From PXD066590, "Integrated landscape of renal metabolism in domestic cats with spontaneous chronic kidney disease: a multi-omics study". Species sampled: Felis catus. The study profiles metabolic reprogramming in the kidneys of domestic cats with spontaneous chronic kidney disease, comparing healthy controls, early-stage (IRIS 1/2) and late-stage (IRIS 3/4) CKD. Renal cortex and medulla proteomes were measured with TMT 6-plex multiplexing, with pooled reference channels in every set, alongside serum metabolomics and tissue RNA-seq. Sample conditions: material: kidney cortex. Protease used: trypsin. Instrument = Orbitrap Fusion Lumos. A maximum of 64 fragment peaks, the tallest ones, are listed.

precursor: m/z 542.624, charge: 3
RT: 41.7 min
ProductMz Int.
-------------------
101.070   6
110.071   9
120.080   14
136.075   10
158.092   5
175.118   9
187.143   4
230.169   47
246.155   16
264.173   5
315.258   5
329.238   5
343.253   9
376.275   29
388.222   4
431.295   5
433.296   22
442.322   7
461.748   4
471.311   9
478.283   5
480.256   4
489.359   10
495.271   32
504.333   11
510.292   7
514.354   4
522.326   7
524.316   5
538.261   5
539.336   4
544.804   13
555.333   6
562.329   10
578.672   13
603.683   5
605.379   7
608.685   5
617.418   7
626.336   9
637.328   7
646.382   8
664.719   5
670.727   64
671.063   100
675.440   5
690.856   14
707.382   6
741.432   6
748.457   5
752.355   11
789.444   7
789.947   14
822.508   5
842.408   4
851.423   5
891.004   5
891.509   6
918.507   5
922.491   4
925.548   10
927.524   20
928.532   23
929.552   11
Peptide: (tmt)-RNFQVDVYEAR [firm]
PTMs: a TMT 6/10/11-plex tag on the N-terminus; Backbone bonds with an ion: 7 of 10; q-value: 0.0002; Protein match: Kynurenine 3-monooxygenase (KMO, A0ABI7WF44); Observed mass: 1624.850 Da; Stretches of unproven order: R1-Q4
Interpreted peaks:
230.17	intact tag
495.27	b6^2
246.16	y2
690.86	b9^2
120.08	Imm-F
544.80	b7^2
752.36	y6
136.08	Imm-Y
626.34	b8^2
175.12	y1
637.33	y5
101.07	Imm-Q
538.26	y4
158.09	y1-17
851.42	y7
388.22	b4^2